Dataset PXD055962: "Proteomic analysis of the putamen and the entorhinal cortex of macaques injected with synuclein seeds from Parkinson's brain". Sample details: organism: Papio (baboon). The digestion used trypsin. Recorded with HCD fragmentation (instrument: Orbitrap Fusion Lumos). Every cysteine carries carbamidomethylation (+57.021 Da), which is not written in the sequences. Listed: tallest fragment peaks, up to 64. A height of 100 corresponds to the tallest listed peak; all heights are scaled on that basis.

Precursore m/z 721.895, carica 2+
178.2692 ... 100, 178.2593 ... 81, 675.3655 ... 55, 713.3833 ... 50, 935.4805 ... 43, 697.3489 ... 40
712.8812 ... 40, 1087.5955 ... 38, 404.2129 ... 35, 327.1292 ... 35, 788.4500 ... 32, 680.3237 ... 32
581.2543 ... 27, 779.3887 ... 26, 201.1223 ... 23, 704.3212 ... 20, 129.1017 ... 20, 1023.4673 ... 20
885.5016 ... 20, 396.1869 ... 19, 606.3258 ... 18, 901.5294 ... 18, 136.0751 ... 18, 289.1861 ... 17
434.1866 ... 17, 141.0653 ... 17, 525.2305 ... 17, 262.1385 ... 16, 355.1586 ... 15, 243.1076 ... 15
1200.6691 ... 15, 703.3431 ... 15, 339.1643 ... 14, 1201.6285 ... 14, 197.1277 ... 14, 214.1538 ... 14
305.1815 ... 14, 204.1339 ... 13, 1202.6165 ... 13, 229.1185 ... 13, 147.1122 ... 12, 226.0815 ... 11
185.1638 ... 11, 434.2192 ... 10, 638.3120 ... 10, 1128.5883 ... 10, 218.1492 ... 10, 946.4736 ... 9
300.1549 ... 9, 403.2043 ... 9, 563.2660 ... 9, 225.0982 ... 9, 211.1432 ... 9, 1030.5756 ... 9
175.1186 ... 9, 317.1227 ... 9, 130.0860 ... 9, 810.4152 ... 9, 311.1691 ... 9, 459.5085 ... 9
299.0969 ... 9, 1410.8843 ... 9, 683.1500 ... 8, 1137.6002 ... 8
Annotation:
675.3655  y7+
713.3833  precursor-NH3++
1087.5955  y11+
404.2129  y4+
788.4500  y8+
201.1223  y2-NH3+
129.1017  y1-H2O+
396.1869  b4-NH3+
901.5294  y9+
289.1861  y3+
525.2305  b5-NH3+
243.1076  b2+
1200.6691  y12+
339.1643  b3-NH3+
147.1122  y1+
226.0815  b2-NH3+
638.3120  b6-NH3+
218.1492  y2+
300.1549  internal-LGE
225.0982  b2-H2O+
1030.5756  y10+
130.0860  y1-NH3+
First choice: QNLGELIGTLN(deam)AAK
Certainty: 99%
Molecular formula: C62H107N17O22
Theoretical neutral mass: 1441.7777 Da
Protein match: Triosephosphate isomerase (A0A096NGJ9)
Precursor neutral mass: 1441.775 Da